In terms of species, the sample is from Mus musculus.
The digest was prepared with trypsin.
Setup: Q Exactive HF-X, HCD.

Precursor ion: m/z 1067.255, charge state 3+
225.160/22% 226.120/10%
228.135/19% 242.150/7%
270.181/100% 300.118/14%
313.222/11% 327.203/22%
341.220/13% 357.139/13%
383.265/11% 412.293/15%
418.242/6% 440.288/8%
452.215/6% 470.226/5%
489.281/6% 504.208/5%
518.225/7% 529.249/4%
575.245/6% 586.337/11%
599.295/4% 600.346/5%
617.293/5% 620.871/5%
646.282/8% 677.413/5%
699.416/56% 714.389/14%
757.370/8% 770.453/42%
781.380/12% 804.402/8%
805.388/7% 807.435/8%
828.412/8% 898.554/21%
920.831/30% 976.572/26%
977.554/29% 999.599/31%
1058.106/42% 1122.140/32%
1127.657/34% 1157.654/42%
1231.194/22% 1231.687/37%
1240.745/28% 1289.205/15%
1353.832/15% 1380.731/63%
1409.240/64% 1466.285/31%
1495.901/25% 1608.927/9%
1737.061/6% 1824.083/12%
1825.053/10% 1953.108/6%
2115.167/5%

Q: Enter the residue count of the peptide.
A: 31 residues in total.

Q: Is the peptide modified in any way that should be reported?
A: None.

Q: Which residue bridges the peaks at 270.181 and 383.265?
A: Spacing 113.084 -> leucine or isoleucine (L/I), residue mass 113.084.

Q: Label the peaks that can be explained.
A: y4 at 418.242, y5 at 489.281, y7 at 699.416, y8 at 770.453, y9 at 898.554, y10 at 999.599, y11 at 1127.657, y12 at 1240.745, y12++ at 620.871, y13 at 1353.832, y13++ at 677.413, y15 at 1495.901, y17 at 1737.061, y18 at 1824.083, y19++ at 976.572, y20 at 2115.167, y20++ at 1058.106, y21++ at 1122.140, y22++ at 1157.654, y23++ at 1231.194, y26++ at 1380.731, y27++ at 1409.240, b3 at 270.181, b4 at 383.265, b5 at 440.288, a5 at 412.293, internal QI at 242.150, internal PSD at 300.118, internal GPSD at 357.139, internal PSDFA at 518.225, internal PSDFAQ at 646.282, y23++ 13C at 1231.687

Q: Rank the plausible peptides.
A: GLVLGPSDFAQYQSQIAALLQTKAPLAATAR
ID confidence: confident

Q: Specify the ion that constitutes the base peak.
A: At m/z 270.181 the ion is b3, which denotes the first 3 residues (GLV), charge 1+.

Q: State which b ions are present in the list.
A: b3, b4 and b5.

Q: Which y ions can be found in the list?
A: y4, y5, y7, y8, y9, y10, y11, y12, y13, y15, y17, y18, y19, y20, y21, y22, y23, y26 and y27.